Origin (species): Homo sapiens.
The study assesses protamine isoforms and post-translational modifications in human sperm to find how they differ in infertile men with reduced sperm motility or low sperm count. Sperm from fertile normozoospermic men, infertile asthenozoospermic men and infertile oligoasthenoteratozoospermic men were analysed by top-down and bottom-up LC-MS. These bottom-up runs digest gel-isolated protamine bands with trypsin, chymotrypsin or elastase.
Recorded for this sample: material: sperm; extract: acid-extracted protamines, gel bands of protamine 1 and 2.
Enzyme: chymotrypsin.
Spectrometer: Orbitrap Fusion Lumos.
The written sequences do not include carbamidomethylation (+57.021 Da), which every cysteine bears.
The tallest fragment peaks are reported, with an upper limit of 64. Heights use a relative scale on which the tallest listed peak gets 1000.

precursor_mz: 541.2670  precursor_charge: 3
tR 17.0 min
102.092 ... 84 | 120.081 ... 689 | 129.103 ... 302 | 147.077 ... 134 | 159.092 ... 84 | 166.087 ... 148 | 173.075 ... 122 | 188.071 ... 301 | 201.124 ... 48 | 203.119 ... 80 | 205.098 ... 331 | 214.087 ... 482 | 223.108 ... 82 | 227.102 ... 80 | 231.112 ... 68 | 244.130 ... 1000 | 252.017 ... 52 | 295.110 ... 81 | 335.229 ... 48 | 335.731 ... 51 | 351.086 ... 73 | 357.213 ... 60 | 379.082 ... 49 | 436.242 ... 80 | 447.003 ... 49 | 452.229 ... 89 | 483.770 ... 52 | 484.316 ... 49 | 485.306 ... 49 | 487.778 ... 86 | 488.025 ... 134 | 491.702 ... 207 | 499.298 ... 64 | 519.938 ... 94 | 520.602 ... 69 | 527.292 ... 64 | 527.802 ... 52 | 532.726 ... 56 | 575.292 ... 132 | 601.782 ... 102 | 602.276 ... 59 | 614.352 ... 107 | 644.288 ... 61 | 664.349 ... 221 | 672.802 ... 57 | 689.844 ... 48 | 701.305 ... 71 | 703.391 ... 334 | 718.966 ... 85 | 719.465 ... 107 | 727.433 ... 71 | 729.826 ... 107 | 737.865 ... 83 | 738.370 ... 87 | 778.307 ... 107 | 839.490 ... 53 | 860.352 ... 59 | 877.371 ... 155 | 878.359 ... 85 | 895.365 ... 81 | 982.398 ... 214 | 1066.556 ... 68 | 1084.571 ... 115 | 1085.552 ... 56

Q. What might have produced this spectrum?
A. FM(+15.99)GDKDGQLEKLPQ
Reliability: 99%

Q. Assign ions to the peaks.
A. immonium F = 120.081 | y1 = 147.077 | y2-NH3 = 227.102 | b2-CH4SO = 231.112 | y2 = 244.130 | b2 = 295.110 | y3 = 357.213 | internal LEKL = 484.316 | y4 = 485.306 | precursor-CH4SO+++ = 519.938 | y5 = 614.352 | y12++ = 664.349 | b12++ = 689.844 | y6 = 727.433 | y13++ = 737.865 | b13++ = 738.370 | b8 = 895.365

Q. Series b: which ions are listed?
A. b2, b8, b12 and b13.